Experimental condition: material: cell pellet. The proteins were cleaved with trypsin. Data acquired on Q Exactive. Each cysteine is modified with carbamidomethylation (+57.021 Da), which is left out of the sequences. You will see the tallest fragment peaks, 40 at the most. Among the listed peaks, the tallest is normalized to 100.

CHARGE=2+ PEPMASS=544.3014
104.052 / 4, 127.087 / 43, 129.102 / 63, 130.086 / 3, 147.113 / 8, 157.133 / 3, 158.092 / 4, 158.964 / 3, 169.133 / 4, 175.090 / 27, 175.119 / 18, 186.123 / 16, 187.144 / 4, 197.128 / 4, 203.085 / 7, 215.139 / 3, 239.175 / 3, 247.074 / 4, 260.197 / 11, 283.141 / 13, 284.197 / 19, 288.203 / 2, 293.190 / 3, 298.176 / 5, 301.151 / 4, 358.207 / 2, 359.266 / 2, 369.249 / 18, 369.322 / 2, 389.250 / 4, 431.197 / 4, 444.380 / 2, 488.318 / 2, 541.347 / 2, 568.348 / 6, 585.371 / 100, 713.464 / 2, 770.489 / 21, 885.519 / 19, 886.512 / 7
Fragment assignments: 104.05 (Imm-M) | 158.09 (y1-NH3) | 169.13 (int. PV-CO) | 175.09 (a2) | 175.12 (y1) | 186.12 (int. GK) | 187.14 (int. TI-CO) | 197.13 (int. PV) | 203.09 (b2) | 215.14 (int. TI) | 247.07 (int. MD) | 288.20 (y2) | 293.19 (y5(2+)) | 298.18 (int. PVT) | 301.15 (int. DGK) | 389.25 (y3) | 488.32 (y4) | 568.35 (y5-NH3) | 585.37 (y5) | 713.46 (y6) | 770.49 (y7) | 885.52 (y8)
Candidates, best first:
  AMDGKPVTIR - 99%
Mods: none
Molecular formula: C46H82N14O14S
Calculated mass: 1086.5856 Da
Mass error: +2.5 ppm
Matched intensity: 56%
Source protein: Pyruvate, phosphate dikinase (ppdK, A0A0B7GVS2)
Residues: 626-635
Measured neutral mass: 1086.588 Da
Residues whose order the peaks leave open: A1-M2